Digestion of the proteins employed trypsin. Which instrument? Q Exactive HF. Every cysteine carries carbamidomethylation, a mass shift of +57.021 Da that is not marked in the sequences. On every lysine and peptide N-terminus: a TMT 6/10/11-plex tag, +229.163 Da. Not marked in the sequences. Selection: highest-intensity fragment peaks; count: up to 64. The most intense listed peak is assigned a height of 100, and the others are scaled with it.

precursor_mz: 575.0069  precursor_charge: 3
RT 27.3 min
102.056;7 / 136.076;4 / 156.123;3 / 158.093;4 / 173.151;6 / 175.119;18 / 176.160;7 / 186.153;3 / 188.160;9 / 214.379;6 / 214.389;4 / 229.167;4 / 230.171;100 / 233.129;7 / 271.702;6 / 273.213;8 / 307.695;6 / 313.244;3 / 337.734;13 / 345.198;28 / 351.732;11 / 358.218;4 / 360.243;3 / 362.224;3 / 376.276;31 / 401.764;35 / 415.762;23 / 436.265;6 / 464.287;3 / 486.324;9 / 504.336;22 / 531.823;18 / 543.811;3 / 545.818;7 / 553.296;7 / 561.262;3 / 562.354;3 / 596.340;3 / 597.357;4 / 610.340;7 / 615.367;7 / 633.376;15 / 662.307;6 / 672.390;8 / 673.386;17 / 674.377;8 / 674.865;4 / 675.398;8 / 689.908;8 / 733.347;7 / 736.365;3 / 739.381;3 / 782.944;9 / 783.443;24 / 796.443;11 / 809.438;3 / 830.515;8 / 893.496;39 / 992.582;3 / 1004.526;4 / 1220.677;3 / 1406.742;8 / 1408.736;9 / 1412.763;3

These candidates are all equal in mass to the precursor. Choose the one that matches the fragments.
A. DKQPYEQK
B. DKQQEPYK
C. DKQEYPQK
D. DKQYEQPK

Option A.

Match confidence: confident
Ions assigned:
cleaved tag: 230.171
y_5+: 893.496
y_1+: 376.276
b_1+: 345.198
b_3++: 415.762
y_2+: 504.336
y_3+: 633.376
y_4+: 796.443
b_2++: 351.732
y_2-H2O+: 486.324
b_7++: 674.377
y_7++: 689.908
b_3+: 830.515
y_3-H2O+: 615.367
b_5++: 545.818
immonium E: 102.056
b_6++: 610.340
immonium Y: 136.076
y_6-NH3+: 1004.526
b_4++: 464.287